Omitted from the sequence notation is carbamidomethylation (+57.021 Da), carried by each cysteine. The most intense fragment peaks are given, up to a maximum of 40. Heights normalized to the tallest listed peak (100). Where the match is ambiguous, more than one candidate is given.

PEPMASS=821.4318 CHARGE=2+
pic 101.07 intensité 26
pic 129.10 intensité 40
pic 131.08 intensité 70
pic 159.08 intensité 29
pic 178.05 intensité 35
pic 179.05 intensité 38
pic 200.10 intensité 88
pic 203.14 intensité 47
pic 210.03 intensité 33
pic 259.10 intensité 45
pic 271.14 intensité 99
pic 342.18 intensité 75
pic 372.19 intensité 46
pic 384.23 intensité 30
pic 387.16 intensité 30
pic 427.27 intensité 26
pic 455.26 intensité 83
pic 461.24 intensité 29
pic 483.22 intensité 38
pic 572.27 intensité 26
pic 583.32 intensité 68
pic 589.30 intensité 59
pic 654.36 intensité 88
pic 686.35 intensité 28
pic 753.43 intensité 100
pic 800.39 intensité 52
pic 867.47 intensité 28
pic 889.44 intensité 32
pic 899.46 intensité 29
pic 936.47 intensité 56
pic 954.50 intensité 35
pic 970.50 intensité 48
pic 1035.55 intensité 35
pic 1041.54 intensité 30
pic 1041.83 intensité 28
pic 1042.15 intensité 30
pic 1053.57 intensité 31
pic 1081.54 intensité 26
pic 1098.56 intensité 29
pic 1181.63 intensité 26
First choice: AQAALQAVNSVQSGNLA
How sure: 0.99
Mods: none; Chemical formula: C68H116N22O25; Monoisotopic mass: 1640.8482 Da; Share of listed intensity explained: 67%; Source protein: Polypyrimidine tract-binding protein 1 (PTBP1, P26599); Precursor neutral mass: 1640.849 Da; Order not shown by the fragments: A1-Q2, S13-N15, L16-A17
Ion assignments: imm. Q 101.07, b2 200.10, y2 203.14, internal-SGN 259.10, b3 271.14, b4 342.18, internal-AVNS 372.19, internal-QAAL 384.23, internal-QSGN 387.16, a5 427.27, b5 455.26, y5 461.24, y6-NH3 572.27, b6 583.32, y6 589.30, b7 654.36, b8 753.43, b9 867.47, y9 889.44, b10 954.50, y10-H2O 970.50, y11-H2O 1041.54, b11 1053.57, b12 1181.63

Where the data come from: Species: Homo sapiens. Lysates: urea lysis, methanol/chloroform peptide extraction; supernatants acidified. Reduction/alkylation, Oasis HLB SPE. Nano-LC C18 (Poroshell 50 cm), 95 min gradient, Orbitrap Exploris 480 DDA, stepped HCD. Conditions of this sample: genotype: wild type. No protease was added before measurement. Instrument for these spectra: Orbitrap Exploris 480.